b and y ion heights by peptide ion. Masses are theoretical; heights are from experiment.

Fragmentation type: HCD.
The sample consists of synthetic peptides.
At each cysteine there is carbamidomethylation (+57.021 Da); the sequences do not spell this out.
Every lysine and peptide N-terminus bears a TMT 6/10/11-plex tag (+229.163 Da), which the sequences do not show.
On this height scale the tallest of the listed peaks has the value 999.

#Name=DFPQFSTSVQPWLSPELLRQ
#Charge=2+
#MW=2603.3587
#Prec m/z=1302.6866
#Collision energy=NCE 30
Ion m/z | Relative | label
--- | --- | ---
1366.684 | 666 | b10
1238.689 | 999 | y10
864.445 | 333 | b5
842.473 | 500 | y7
755.441 | 333 | y6
717.377 | 166 | b4
492.266 | 999 | b2
345.197 | 833 | b1

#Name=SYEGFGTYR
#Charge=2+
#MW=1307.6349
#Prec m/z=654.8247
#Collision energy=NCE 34
Ion m/z | Relative | label
--- | --- | ---
1134.531 | 110 | b8
992.447 | 110 | y8
971.467 | 210 | b7
870.419 | 240 | b6
829.384 | 90 | y7
813.398 | 200 | b5
700.341 | 420 | y6
666.330 | 390 | b4
643.320 | 50 | y5
609.308 | 400 | b3
496.251 | 70 | y4
480.266 | 180 | b2
439.230 | 30 | y3
338.182 | 120 | y2
322.164 | 100 | y5^2
317.202 | 400 | b1
175.119 | 999 | y1

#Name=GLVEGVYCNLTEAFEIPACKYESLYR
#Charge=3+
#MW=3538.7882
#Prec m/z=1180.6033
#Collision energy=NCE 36
Ion m/z | Relative | label
--- | --- | ---
1757.909 | 110 | y12
1635.825 | 90 | b13
1628.867 | 130 | y11
1515.783 | 969 | y10
1456.712 | 80 | y22^2
1334.698 | 200 | b10
1221.614 | 380 | b9
1107.571 | 230 | b8
988.511 | 160 | y14^2
952.993 | 110 | y13^2
947.540 | 549 | b7
830.404 | 110 | y6
814.937 | 340 | y11^2
784.477 | 999 | b6
758.395 | 659 | y10^2
709.869 | 110 | y9^2
685.408 | 330 | b5
628.387 | 310 | b4
538.298 | 200 | y4
499.344 | 250 | b3
400.276 | 220 | b2
287.192 | 100 | b1
175.119 | 190 | y1